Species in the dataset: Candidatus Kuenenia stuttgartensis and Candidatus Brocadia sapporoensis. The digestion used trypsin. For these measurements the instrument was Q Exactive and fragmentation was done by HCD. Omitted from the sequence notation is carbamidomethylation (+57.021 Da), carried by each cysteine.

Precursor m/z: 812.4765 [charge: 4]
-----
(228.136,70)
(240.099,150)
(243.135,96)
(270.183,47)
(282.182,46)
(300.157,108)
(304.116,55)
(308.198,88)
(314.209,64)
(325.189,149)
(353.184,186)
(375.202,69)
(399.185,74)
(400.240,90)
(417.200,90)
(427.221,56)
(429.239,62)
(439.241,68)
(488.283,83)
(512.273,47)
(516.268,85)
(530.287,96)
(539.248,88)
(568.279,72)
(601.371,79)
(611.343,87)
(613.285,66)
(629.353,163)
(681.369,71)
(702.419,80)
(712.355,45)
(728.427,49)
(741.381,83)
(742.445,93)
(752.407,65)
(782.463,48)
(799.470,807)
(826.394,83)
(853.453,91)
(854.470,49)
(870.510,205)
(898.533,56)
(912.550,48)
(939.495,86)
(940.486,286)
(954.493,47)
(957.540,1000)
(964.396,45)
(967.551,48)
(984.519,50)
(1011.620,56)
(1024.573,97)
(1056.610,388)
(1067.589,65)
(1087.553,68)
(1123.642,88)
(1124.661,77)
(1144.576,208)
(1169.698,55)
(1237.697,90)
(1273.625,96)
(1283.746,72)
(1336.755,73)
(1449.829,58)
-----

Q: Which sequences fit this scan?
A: IVTDSLIVGLLKPSLEEGVNLVSAPTLLAER
Estimated probability: 0.99
Not ruled out: none found

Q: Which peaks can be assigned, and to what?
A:
957.540 → y9
799.470 → y7
1056.610 → y10
870.510 → y8
629.353 → b6
243.135 → LE internal
742.445 → b7
400.240 → y7^2+
417.200 → TDSL internal
611.343 → b6-H2O
516.268 → b5
488.283 → y4
702.419 → y6
601.371 → y5
1283.746 → y12
228.136 → NL internal
375.202 → y3
613.285 → PSLEEG internal
314.209 → b3
429.239 → b4
1011.620 → b10
427.221 → PSLE internal
898.533 → b9
1169.698 → y11
304.116 → TDS internal
270.183 → IVG internal

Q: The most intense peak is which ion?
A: That peak, m/z 957.540, is y9: the last 9 residues (SAPTLLAER), charge 1+.